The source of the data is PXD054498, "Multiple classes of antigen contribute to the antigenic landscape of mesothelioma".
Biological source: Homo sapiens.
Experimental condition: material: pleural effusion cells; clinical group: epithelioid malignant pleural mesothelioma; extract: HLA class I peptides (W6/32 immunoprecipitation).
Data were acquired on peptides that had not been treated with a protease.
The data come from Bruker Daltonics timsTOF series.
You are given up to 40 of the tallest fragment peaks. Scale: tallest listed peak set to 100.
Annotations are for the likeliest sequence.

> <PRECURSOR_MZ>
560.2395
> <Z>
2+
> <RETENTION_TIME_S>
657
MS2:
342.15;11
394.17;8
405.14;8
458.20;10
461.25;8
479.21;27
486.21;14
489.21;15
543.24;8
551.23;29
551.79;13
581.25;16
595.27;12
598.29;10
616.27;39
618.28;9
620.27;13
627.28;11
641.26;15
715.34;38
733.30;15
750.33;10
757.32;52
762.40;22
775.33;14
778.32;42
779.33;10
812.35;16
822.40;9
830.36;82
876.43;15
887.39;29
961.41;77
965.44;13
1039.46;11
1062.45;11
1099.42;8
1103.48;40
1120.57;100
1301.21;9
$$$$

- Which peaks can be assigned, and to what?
  342.15 -> y2; 479.21 -> y3; 616.27 -> y4; 715.34 -> y5; 830.36 -> y6; 961.41 -> y7; 1062.45 -> y8; 405.14 -> b4; 641.26 -> b6; 778.32 -> b7; 458.20 -> b8++; 812.35 -> y6-H2O; 750.33 -> a7; 551.23 -> parent-H2O++; 489.21 -> DVHH internal; 779.33 -> b7 isotope

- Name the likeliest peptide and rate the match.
  GTMDVHHHW
ID confidence: near certain
Runners-up: none in contention